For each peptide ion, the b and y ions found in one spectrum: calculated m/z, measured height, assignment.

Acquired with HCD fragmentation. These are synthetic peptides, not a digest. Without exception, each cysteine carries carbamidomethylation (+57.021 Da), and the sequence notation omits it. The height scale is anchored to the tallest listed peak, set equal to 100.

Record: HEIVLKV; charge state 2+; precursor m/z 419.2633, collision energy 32
118.086	12	y1
246.181	30	y2
267.109	73	b2
359.265	8	y3
360.724	1	b6++
380.193	71	b3
458.334	2	y4
479.261	100	b4
571.418	3	y5
592.345	37	b5
700.460	4	y6
720.440	1	b6

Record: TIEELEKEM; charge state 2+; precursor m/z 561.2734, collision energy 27
150.058	22	y1
215.139	49	b2
279.101	2	y2
325.165	2	y5++
344.182	9	b3
407.196	18	y3
422.227	3	b7++
454.207	2	y7++
473.224	9	b4
486.748	2	b8++
510.750	3	y8++
536.238	14	y4
586.308	4	b5
649.323	14	y5
715.351	3	b6
778.365	20	y6
843.446	17	b7
907.408	100	y7
972.488	14	b8
1020.492	2	y8

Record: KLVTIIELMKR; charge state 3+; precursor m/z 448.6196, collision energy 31
175.119	26	y1
217.631	3	y3++
242.186	5	b2
274.173	20	y4++
303.214	17	y2
338.694	9	y5++
341.255	7	b3
395.236	23	y6++
434.254	52	y3
442.302	16	b4
451.778	16	y7++
502.302	36	y8++
547.338	66	y4
551.836	41	y9++
555.386	53	b5
608.378	19	y10++
668.471	12	b6
676.381	100	y5
789.465	50	y6
797.513	8	b7
902.549	15	y7
910.597	1	b8
1003.597	19	y8

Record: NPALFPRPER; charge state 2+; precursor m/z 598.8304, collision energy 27
175.119	100	y1
212.103	33	b2
283.140	48	b3
396.224	43	b4
401.214	39	y3
493.283	36	y8++
541.809	32	y9++
543.293	18	b5
654.368	48	y5
796.446	24	b7
801.437	30	y6
914.521	15	y7
1022.542	87	b9

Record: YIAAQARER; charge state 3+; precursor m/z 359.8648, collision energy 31
175.119	11	y1
277.155	2	b2
304.162	2	y2
330.183	2	y5++
365.701	10	y6++
401.220	100	y7++
457.762	31	y8++
531.300	1	y4

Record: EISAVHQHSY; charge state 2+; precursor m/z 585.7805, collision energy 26
182.081	6	y1
243.134	22	b2
269.113	28	y2
330.166	6	b3
336.148	3	y5++
383.198	20	b7++
385.683	5	y6++
401.203	9	b4
406.172	14	y3
421.201	8	y7++
451.728	12	b8++
464.717	66	y8++
495.244	37	b9++
500.271	8	b5
521.259	15	y9++
534.231	12	y4
637.330	9	b6
671.290	51	y5
765.389	6	b7
770.358	20	y6
841.395	20	y7
902.448	18	b8
928.427	100	y8

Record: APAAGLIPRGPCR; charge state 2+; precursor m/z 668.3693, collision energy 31
169.097	62	b2
175.119	100	y1
240.134	68	b3
311.171	16	b4
368.193	12	b5
481.277	62	b6
489.224	59	y4
548.806	18	y10++
584.324	12	y11++
594.361	59	b7
632.851	76	y12++
742.378	46	y6
1025.567	13	y9
1161.620	38	b12

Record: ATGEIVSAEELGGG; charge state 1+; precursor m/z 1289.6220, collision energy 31
359.156	100	b4
472.240	91	b5
571.309	40	b6
658.341	60	b7
729.378	33	b8
858.420	39	b9
987.463	51	b10

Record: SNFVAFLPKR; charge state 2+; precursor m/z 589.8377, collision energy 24
175.119	5	y1
202.082	39	b2
349.151	60	b3
366.232	4	y6++
400.267	28	y3
415.766	9	y7++
448.219	19	b4
489.300	31	y8++
513.351	19	y4
519.256	9	b5
546.322	5	y9++
660.419	44	y5
666.325	5	b6
731.456	100	y6
779.409	4	b7
830.525	43	y7
977.593	17	y8

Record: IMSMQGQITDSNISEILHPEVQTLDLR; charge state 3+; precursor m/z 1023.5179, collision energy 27
175.119	8	y1
245.132	11	b2
288.203	28	y2
332.164	17	b3
591.263	8	b5
604.325	6	y10++
648.284	6	b6
717.409	4	y12++
776.343	9	b7
825.446	13	y14++
881.989	6	y15++
889.427	13	b8
982.526	26	y17++
990.475	4	b9
1040.039	28	y18++
1070.584	47	y9
1090.563	100	y19++
1147.105	47	y20++
1207.643	19	y10
1211.135	15	y21++
1239.645	87	y22++
1303.675	23	y23++
1320.727	6	y11
1369.195	6	y24++
1412.711	19	y25++

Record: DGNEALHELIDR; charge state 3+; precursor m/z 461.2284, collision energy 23
173.056	27	b2
175.119	11	y1
287.099	11	b3
290.146	14	y2
391.711	66	y6++
403.230	37	y3
416.141	4	b4
448.253	80	y7++
483.772	84	y8++
516.314	13	y4
548.293	84	y9++
604.283	3	b11++
605.315	100	y10++
633.826	37	y11++
645.357	20	y5
782.416	10	y6
895.500	4	y7

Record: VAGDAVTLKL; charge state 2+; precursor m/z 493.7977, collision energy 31
171.113	100	b2
228.134	14	b3
322.721	1	y6++
343.161	52	b4
414.198	35	b5
428.250	17	b9++
474.329	39	y4
513.267	11	b6
573.397	17	y5
644.434	19	y6
759.461	8	y7
816.483	57	y8
887.520	45	y9

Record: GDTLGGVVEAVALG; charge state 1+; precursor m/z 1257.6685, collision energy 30
274.103	24	b3
387.187	15	b4
444.209	21	b5
501.230	25	b6
600.299	96	b7
699.367	55	b8
828.410	36	b9
899.447	100	b10
998.515	47	b11
1069.552	19	b12

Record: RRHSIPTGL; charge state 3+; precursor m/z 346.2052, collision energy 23
132.102	23	y1
189.123	19	y2
269.154	3	b4++
325.696	20	b5++
374.222	4	b6++
387.224	1	y4
424.746	36	b7++
453.257	100	b8++
650.385	2	b5